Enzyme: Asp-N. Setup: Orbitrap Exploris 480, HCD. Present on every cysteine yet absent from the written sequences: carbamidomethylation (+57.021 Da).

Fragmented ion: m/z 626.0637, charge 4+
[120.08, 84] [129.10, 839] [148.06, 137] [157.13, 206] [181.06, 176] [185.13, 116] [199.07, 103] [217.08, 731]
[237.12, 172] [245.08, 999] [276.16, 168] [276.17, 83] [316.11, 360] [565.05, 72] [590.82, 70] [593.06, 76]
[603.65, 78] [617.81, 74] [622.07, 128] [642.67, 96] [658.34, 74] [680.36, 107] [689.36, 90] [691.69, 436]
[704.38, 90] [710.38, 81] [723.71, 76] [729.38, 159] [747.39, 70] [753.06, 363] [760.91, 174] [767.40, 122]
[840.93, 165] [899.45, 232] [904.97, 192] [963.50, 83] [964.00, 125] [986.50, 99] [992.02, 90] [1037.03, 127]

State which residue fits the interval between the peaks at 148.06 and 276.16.
The observed gap, 128.10, agrees with the residue mass of lysine (K), 128.09.

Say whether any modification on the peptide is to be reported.
Modifications to report: none.

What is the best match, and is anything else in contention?
1) DEAITYKCPKDREGKSSLFKE | 0.99

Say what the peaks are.
  148.06 y1
  276.16 y2
  710.38 y6
  590.82 y10²⁺
  760.91 y13²⁺
  840.93 y14²⁺
  904.97 y15²⁺
  603.65 y15³⁺
  986.50 y16²⁺
  1037.03 y17²⁺
  691.69 y17³⁺
  729.38 y18³⁺
  753.06 y19³⁺
  565.05 y19⁴⁺
  245.08 b2
  316.11 b3
  217.08 a2
  157.13 internal AI-CO
  185.13 internal AI
  276.17 internal FK
  120.08 imm. F